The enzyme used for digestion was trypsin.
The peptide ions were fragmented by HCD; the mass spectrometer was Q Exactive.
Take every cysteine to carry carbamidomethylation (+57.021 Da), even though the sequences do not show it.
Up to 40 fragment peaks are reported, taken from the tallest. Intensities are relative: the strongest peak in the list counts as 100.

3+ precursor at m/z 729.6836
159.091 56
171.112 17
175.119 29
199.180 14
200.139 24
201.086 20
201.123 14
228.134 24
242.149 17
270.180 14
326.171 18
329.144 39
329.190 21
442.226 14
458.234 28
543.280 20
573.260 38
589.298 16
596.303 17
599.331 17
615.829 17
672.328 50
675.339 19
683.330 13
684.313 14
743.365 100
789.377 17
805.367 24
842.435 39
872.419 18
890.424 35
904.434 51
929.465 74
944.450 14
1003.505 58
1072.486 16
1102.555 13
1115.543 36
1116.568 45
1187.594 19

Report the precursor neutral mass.
2186.029 Da, from (m/z − 1.00728) × 3.

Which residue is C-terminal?
That is arginine (R).

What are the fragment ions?
y7 = 743.37 | y9 = 929.47 | immonium W = 159.09 | y6 = 672.33 | b3 = 329.14 | y8 = 842.44 | y5 = 573.26 | y10 = 1115.54 | y1 = 175.12 | y4 = 458.23 | y3 = 329.19 | b5 = 543.28 | b2 = 201.09 | internal QL = 242.15 | internal VA = 171.11 | b10 = 1072.49 | b4 = 442.23 | internal VAV = 270.18 | b7-17 = 684.31 | b7-18 = 683.33

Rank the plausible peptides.
AEQLTSADQQWSVAVDEGPR
P(correct): 99%

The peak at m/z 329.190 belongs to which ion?
m/z 329.190 is identified as y3, representing the last 3 residues (GPR), charge 1+.

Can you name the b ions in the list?
b2, b3, b4, b5 and b10.

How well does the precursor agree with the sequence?
m/z (calc) = 729.6819; error = +2.3 ppm.

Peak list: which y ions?
y1, y3, y4, y5, y6, y7, y8, y9 and y10.